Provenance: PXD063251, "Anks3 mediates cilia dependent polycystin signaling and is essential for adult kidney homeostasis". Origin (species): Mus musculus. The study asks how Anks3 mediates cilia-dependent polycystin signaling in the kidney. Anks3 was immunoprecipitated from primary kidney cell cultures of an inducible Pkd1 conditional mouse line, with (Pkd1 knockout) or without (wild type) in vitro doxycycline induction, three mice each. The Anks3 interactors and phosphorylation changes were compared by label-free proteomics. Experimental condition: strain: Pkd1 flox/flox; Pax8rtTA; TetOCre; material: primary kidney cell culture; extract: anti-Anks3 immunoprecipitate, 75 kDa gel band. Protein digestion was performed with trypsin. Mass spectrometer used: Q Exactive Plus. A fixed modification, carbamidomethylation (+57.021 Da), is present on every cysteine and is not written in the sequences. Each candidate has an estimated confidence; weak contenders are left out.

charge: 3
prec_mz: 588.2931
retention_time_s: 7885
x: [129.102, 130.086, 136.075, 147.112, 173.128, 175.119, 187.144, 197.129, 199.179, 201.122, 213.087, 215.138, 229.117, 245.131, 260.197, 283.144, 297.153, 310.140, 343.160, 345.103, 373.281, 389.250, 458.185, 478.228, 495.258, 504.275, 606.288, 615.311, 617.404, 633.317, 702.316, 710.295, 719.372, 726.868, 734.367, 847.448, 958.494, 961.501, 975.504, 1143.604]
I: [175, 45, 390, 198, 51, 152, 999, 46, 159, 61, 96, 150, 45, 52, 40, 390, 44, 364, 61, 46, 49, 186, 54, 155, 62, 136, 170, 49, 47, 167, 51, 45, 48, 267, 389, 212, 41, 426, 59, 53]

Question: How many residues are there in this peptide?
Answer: A total of 15 residues.

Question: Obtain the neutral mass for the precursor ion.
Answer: The m/z less the proton mass (1.00728), all multiplied by 3, is 1761.857 Da.

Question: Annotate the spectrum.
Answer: 175.119 [y_1] | 389.250 [y_3] | 504.275 [y_4] | 633.317 [y_5] | 734.367 [y_6] | 847.448 [y_7] | 975.504 [y_8] | 1143.604 [y_10] | 726.868 [y_13²⁺] | 615.311 [y_5-H2O] | 283.144 [a_2] | 297.153 [PAQ internal] | 310.140 [PPD internal] | 478.228 [PPDPA internal] | 606.288 [PPDPAQ internal] | 136.075 [imm Y]

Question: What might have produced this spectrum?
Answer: FYPPDPAQLTEDITR
Estimated confidence: 99%

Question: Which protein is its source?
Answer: Band 4.1-like protein 1 (Epb41l1, Q9Z2H5), residues 175 to 189; it is shared, with other genes numbering 1.

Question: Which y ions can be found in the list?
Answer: y1, y3, y4, y5, y6, y7, y8, y10 and y13.

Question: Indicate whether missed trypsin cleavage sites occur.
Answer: None.

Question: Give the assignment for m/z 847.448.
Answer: The ion at m/z 847.448 is y_7, corresponding to the last 7 residues (LTEDITR), charge 1+.